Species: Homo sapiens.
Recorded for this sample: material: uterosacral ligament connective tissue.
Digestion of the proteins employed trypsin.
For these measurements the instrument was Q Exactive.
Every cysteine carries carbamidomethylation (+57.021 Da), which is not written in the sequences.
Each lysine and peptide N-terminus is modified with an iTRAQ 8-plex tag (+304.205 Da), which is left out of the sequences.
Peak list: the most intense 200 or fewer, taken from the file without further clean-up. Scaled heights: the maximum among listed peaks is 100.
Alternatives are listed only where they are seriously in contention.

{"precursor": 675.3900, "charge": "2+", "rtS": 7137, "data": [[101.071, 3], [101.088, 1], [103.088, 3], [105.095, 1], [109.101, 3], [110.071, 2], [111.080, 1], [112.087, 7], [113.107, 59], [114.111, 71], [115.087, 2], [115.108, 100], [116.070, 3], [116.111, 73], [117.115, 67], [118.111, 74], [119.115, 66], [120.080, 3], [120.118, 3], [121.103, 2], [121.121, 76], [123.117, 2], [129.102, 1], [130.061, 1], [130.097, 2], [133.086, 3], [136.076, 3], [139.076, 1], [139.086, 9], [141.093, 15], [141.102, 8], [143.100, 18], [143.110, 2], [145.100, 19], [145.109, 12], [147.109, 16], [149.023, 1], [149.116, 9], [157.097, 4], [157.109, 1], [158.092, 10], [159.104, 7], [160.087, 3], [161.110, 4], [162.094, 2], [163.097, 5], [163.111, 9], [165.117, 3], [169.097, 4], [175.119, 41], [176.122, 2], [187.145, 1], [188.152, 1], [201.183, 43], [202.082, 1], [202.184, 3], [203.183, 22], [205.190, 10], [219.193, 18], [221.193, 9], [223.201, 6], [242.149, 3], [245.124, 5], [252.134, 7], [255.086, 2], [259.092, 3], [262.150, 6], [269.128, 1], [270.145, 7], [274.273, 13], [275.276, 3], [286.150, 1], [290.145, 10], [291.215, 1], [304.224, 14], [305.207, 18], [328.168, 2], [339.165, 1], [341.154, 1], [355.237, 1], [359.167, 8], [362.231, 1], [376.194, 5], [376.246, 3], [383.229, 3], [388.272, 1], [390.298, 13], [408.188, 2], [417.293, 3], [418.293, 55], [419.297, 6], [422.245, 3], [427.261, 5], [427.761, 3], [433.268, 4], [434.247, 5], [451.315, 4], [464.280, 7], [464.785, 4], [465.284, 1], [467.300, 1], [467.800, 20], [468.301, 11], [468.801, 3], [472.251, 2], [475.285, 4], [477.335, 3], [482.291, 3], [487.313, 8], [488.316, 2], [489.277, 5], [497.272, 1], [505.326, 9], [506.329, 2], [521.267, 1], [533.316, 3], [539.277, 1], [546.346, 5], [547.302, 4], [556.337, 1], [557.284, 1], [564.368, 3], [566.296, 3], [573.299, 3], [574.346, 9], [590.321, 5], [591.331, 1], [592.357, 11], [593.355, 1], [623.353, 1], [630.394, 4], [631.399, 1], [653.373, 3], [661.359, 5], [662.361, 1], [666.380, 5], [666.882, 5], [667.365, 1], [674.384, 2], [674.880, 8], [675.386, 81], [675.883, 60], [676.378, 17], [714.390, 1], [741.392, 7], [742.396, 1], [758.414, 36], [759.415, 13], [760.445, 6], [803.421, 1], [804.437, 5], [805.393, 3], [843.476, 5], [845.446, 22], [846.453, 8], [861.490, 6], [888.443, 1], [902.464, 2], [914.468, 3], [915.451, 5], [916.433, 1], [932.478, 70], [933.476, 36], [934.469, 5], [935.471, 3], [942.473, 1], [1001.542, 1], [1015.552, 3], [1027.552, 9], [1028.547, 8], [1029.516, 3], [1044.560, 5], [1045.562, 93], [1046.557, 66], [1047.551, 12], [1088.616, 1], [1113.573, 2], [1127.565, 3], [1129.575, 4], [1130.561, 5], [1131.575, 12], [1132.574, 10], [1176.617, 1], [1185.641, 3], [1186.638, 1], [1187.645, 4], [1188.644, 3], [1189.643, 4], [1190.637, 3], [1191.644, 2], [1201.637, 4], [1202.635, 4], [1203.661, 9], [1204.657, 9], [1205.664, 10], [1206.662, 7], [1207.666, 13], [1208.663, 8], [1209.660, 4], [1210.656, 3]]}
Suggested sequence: LSSPATLNSR - 0.99
Modifications: only the fixed ones
Intensity explained: 58%
Bonds covered: 9 of 9
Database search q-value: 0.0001
Protein match: Trypsin (P00761)
Protein positions: 98-107
Observed mass: 1348.765 Da
Residues whose order the peaks leave open: none
Interpreted peaks: [(112.087, "imm(R-NH3)"), (113.107, "reporter ion"), (114.111, "reporter ion"), (115.108, "reporter ion"), (116.111, "reporter ion"), (117.115, "reporter ion"), (118.111, "reporter ion"), (119.115, "reporter ion"), (120.118, "reporter ion"), (121.103, "reporter ion"), (121.121, "reporter ion"), (157.109, "y1-H2O+"), (158.092, "y1-NH3+"), (175.119, "y1+"), (176.122, "y1+ M+1"), (245.124, "y2-NH3+"), (252.134, "internal PAT-H2O"), (262.150, "y2+"), (270.145, "internal PAT"), (359.167, "y3-NH3+"), (376.194, "y3+"), (383.229, "internal PATL"), (390.298, "a1+"), (418.293, "b1+"), (419.297, "b1+ M+1"), (472.251, "y4-NH3+"), (477.335, "a2+"), (487.313, "b2-H2O+"), (488.316, "b2-H2O+ M+1"), (489.277, "y4+"), (497.272, "internal PATLN"), (505.326, "b2+"), (506.329, "b2+ M+1"), (564.368, "a3+"), (573.299, "y5-NH3+"), (574.346, "b3-H2O+"), (590.321, "y5+"), (592.357, "b3+"), (593.355, "b3+ M+1"), (661.359, "y6+"), (662.361, "y6+ M+1"), (666.380, "prec-H2O++"), (666.882, "prec-NH3++"), (675.386, "prec++"), (675.883, "prec++ M+1"), (741.392, "y7-NH3+"), (742.396, "y7-NH3+ M+1"), (758.414, "y7+"), (759.415, "y7+ M+1"), (760.445, "b5+"), (843.476, "b6-H2O+"), (845.446, "y8+"), (846.453, "y8+ M+1"), (861.490, "b6+"), (914.468, "y9-H2O+"), (915.451, "y9-NH3+"), (932.478, "y9+"), (933.476, "y9+ M+1"), (1088.616, "b8+")]